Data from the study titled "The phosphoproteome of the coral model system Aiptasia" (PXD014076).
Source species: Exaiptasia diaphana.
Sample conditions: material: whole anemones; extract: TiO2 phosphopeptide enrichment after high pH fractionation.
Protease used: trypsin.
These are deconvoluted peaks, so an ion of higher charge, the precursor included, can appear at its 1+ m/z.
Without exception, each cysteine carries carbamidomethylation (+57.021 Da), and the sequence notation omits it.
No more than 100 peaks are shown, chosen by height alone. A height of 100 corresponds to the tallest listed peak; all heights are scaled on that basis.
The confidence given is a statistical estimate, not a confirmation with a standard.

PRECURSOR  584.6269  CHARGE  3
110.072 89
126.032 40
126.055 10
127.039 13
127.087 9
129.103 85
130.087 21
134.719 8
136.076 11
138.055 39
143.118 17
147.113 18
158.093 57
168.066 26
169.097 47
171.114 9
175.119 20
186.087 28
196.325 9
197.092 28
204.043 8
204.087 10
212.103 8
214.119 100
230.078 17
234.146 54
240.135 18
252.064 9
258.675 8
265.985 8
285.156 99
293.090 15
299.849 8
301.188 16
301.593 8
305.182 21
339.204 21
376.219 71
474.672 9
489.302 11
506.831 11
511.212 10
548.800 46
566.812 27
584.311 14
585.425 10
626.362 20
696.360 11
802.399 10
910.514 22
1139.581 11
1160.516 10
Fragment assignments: b2 214.119; b3 285.156; immonium H 110.072; y1-H2O 129.103; y4 376.219; NA-CO internal 158.093; y2 234.146; NA internal 186.087; b2-NH3 197.092; y9 910.514; y3 305.182; y1-NH3 130.087; y6 626.362; y1 147.113; AV-CO internal 143.118; ND internal 230.078; y12 1139.581; y5 489.302; AV internal 171.114
Call: VNAVNDGGDNGLHLAASK (prob. 0.99)
Chemical formula: C72H118N24O27
Bond coverage: 10 of 17
Protein's organism: Exaiptasia diaphana